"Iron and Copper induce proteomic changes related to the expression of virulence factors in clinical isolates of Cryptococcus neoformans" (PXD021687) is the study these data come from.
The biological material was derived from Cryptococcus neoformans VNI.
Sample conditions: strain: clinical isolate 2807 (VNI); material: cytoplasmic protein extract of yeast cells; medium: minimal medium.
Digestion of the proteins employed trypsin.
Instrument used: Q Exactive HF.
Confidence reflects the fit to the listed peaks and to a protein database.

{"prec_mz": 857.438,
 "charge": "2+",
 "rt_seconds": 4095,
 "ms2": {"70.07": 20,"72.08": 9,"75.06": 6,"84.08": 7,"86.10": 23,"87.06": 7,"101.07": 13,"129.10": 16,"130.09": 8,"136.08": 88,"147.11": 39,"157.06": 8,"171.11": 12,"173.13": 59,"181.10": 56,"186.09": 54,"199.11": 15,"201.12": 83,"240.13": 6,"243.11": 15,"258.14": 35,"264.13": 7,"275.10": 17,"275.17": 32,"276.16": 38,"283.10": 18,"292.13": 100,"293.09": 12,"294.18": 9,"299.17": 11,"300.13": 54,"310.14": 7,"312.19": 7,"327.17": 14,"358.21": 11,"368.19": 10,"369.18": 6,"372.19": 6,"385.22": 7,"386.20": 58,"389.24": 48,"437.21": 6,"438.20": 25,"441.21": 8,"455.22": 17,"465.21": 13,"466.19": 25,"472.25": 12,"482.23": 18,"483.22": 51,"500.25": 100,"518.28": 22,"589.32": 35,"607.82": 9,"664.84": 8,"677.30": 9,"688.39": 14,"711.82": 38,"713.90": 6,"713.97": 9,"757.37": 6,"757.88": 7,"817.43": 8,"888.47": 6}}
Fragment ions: 500.25 -> b5, 201.12 -> b2, 173.13 -> a2, 386.20 -> b4, 181.10 -> internal PT-H2O, 300.13 -> internal GQN, 186.09 -> internal GQ, 483.22 -> b5-NH3, 389.24 -> y3, 147.11 -> y1, 276.16 -> y2, 258.14 -> b3, 589.32 -> y5, 86.10 -> immonium L/I, 518.28 -> y4, 70.07 -> immonium P, 482.23 -> b5-H2O, 129.10 -> y1-H2O, 199.11 -> internal PT, 243.11 -> internal QN, 688.39 -> y6, 327.17 -> internal PTQ, 101.07 -> immonium Q, 171.11 -> internal LG, 472.25 -> a5, 358.21 -> a4, 299.17 -> internal LGQ, 368.19 -> b4-H2O, 607.82 -> y11^2+, 72.08 -> immonium V, 441.21 -> internal QNPT, 664.84 -> y12^2+, 130.09 -> y1-NH3, 817.43 -> y7, 84.08 -> immonium K-NH3, 87.06 -> immonium N, 757.88 -> y14^2+ isotope, 369.18 -> b4-NH3, 240.13 -> b3-H2O, 757.37 -> y14^2+, 888.47 -> y8
Plausible peptides: {"SLGQNPTQAEVAELEK": "very high"}
Matched intensity: 68% | Bond coverage: 12 of 15 | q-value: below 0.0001 | Source protein: Myosin regulatory light chain cdc4 (CNAG_00808, J9VK28) | Protein positions: 34-49 | Protein's organism: Cryptococcus neoformans